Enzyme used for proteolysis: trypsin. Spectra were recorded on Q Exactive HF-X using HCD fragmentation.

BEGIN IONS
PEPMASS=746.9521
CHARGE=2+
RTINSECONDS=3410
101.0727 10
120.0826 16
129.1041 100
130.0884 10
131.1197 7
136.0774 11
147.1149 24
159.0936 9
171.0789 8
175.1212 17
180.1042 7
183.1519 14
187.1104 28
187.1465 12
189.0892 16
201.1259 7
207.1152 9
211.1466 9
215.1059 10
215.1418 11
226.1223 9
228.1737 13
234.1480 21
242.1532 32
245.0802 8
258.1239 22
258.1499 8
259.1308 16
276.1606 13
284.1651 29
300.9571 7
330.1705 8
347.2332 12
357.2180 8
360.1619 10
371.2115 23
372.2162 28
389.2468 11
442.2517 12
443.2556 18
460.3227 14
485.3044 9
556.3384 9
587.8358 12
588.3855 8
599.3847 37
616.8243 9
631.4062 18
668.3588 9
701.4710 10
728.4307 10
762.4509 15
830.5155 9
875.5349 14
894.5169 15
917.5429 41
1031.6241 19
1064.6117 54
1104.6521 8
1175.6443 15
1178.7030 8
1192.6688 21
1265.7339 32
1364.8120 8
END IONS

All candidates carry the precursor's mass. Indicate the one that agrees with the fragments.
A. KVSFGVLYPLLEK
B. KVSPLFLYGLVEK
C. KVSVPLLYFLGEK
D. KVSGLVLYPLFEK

KVSFGVLYPLLEK, option A. Matching b and y ions: 12 for A, 5 for B, 5 for C and 6 for D.

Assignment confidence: 0.99
Annotation:
m/z 147.1149: y1+
m/z 276.1606: y2+
m/z 389.2468: y3+
m/z 599.3847: y5+
m/z 762.4509: y6+
m/z 875.5349: y7+
m/z 1031.6241: y9+
m/z 1178.7030: y10+
m/z 1265.7339: y11+
m/z 1364.8120: y12+
m/z 228.1737: b2+
m/z 894.5169: b8+
m/z 1104.6521: b10+
m/z 129.1041: y1-H2O+
m/z 130.0884: y1-NH3+
m/z 258.1499: y2-H2O+
m/z 259.1308: y2-NH3+
m/z 372.2162: y3-NH3+
m/z 485.3044: y4-NH3+
m/z 211.1466: b2-NH3+
m/z 120.0826: imm. F
m/z 136.0774: imm. Y
Further peaks fit a co-eluting peptide: STIQFSELQLLSK [z=2] - b2+ 189.0892, y2+ 234.1480, y3+ 347.2332, y4+ 460.3227, y7+ 830.5155, y8+ 917.5429, y9+ 1064.6117, y10+ 1192.6688